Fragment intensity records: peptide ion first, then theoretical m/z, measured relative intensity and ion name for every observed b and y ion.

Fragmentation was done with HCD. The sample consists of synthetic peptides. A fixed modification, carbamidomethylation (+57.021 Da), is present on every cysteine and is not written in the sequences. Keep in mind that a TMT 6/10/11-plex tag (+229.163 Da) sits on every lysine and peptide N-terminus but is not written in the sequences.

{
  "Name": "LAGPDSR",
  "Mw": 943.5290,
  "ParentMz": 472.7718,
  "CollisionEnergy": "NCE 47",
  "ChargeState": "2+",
  "ions": {"175.119": [51, "y1+"],"262.151": [100, "y2+"],"343.254": [24, "b1+"],"414.291": [15, "b2+"],"471.313": [24, "b3+"],"531.252": [3, "y5+"],"602.289": [5, "y6+"],"683.393": [8, "b5+"]}
}

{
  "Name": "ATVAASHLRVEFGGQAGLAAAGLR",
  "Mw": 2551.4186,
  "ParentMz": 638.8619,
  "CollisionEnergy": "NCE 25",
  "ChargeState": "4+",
  "ions": {"175.119": [2, "y1+"],"279.672": [4, "y6++"],"288.203": [1, "y2+"],"336.214": [5, "y7++"],"345.224": [14, "y3+"],"364.724": [2, "y8++"],"400.243": [4, "y9++"],"416.262": [22, "y4+"],"434.248": [2, "b7++"],"455.600": [2, "b11+++"],"464.272": [1, "y10++"],"487.299": [47, "y5+"],"490.790": [1, "b8++"],"504.623": [2, "b12+++"],"523.630": [1, "b13+++"],"542.637": [4, "b14+++"],"558.336": [74, "y6+"],"568.841": [1, "b9++"],"572.361": [1, "b4+"],"585.323": [78, "b15+++"],"609.002": [67, "b16+++"],"618.375": [1, "b10++"],"628.009": [100, "b17+++"],"643.398": [1, "b5+"],"665.704": [36, "b18+++"],"671.420": [16, "y7+"],"682.896": [5, "b11++"],"689.383": [28, "b19+++"],"713.062": [10, "b20+++"],"728.441": [52, "y8+"],"730.430": [4, "b6+"],"736.741": [4, "b21+++"],"756.430": [7, "b12++"],"784.941": [7, "b13++"],"799.478": [22, "y9+"],"813.452": [17, "b14++"],"843.476": [2, "y17++"],"877.481": [31, "b15++"],"912.005": [1, "y18++"],"913.000": [15, "b16++"],"941.510": [48, "b17++"],"998.052": [6, "b18++"]}
}

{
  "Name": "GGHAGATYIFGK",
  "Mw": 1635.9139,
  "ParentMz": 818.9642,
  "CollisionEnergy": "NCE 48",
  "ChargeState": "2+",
  "ions": {"287.192": [34, "b1+"],"340.688": [8, "b6++"],"344.213": [75, "b2+"],"376.276": [24, "y1+"],"433.297": [34, "y2+"],"481.272": [100, "b3+"],"552.309": [46, "b4+"],"580.366": [25, "y3+"],"609.331": [57, "b5+"],"680.368": [37, "b6+"],"693.450": [11, "y4+"],"781.415": [18, "b7+"],"944.479": [7, "b8+"]}
}

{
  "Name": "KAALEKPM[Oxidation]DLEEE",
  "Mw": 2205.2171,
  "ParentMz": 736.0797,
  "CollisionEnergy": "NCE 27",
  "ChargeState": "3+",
  "ions": {"148.060": [13, "y1+"],"277.103": [8, "y2+"],"294.218": [9, "b1++"],"329.736": [8, "b2++"],"365.255": [21, "b3++"],"406.146": [2, "y3+"],"421.797": [17, "b4++"],"486.318": [29, "b5++"],"519.230": [2, "y4+"],"587.428": [3, "b1+"],"618.305": [1, "y8++"],"658.465": [1, "b2+"],"664.947": [100, "b6++"],"713.473": [1, "b7++"],"729.502": [2, "b3+"],"786.991": [3, "b8++"],"842.586": [2, "b4+"],"844.505": [9, "b9++"],"878.345": [14, "y7+"],"901.047": [7, "b10++"],"965.568": [14, "b11++"],"971.629": [2, "b5+"],"1030.089": [4, "b12++"],"1235.603": [2, "y8+"],"1364.645": [1, "y9+"]}
}

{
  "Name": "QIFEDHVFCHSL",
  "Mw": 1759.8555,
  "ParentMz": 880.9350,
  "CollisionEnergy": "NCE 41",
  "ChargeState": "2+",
  "ions": {"110.071": [72, "Imm-H"],"356.193": [11, "y3+"],"358.229": [31, "b1+"],"471.313": [21, "b2+"],"500.258": [50, "b6++"],"516.224": [4, "y4+"],"549.793": [7, "b7++"],"618.381": [14, "b3+"],"623.327": [3, "b8++"],"663.292": [3, "y5+"],"747.424": [15, "b4+"],"862.451": [100, "b5+"],"999.510": [24, "b6+"],"1098.578": [5, "b7+"],"1245.646": [1, "b8+"]}
}

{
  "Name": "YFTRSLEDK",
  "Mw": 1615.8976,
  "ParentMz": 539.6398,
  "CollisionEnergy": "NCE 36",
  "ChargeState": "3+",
  "ions": {"376.276": [34, "y1+"],"393.234": [7, "b1+"],"399.229": [12, "b4++"],"442.745": [3, "b5++"],"488.785": [1, "y6++"],"491.303": [20, "y2+"],"499.287": [1, "b6++"],"539.309": [32, "y7++"],"540.302": [100, "b2+"],"563.808": [7, "b7++"],"612.843": [6, "y8++"],"620.345": [17, "y3+"],"621.322": [25, "b8++"],"641.350": [5, "b3+"],"733.429": [5, "y4+"],"820.461": [7, "y5+"]}
}

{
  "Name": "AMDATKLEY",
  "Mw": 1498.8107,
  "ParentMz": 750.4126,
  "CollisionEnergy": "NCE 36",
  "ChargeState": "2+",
  "ions": {"301.207": [32, "b1+"],"432.248": [20, "b2+"],"538.812": [32, "b6++"],"547.275": [100, "b3+"],"595.354": [19, "b7++"],"618.312": [22, "b4+"],"659.876": [44, "b8++"],"719.360": [31, "b5+"],"781.466": [22, "y4+"],"882.513": [17, "y5+"],"953.551": [45, "y6+"],"1068.578": [16, "y7+"],"1199.618": [19, "y8+"]}
}

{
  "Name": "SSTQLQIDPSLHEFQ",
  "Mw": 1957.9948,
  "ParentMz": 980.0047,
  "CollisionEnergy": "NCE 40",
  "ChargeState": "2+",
  "ions": {"147.076": [14, "y1+"],"294.145": [5, "y2+"],"317.202": [16, "b1+"],"404.234": [16, "b2+"],"505.282": [27, "b3+"],"560.246": [13, "y4+"],"633.341": [100, "b4+"],"673.330": [1, "y5+"],"746.425": [56, "b5+"],"857.415": [7, "y7+"],"874.483": [74, "b6+"],"987.567": [20, "b7+"],"1102.594": [57, "b8+"],"1199.647": [2, "b9+"],"1286.679": [7, "b10+"],"1399.763": [2, "b11+"]}
}